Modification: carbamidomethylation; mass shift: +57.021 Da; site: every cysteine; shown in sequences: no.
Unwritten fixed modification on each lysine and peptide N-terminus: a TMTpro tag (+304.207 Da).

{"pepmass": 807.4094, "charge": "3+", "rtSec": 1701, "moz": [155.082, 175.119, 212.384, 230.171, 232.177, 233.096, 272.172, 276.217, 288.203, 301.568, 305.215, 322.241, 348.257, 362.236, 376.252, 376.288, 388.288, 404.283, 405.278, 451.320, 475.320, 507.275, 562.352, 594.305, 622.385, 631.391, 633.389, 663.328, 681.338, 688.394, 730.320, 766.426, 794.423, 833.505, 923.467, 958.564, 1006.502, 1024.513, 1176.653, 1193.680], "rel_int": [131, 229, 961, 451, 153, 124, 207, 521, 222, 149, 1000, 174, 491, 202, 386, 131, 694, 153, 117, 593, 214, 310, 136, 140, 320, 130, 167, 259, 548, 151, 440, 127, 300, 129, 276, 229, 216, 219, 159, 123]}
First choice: SDSSLETMENPGVM[Oxidation]GNK, probability 70%; alternatively SDSSLETM[Oxidation]ENPGVMGNK, probability 20%
The peaks do not settle the modification site.
Marked peaks, assuming the first:
intact tag 305.215
y1 451.320
b2 507.275
b3 594.305
y3 622.385
b4-H2O 663.328
b4 681.338
a5 766.426
b5 794.423
b6 923.467
y7-CH4SO 958.564
b7-H2O 1006.502
b7 1024.513

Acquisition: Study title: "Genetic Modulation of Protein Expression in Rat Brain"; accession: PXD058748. Source organism: Rattus norvegicus. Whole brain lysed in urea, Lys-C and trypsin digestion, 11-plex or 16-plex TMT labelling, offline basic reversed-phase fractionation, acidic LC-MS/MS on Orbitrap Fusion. Conditions of this sample: material: whole brain. The digestion used trypsin. Fragment spectra were generated by HCD and measured on Orbitrap Fusion.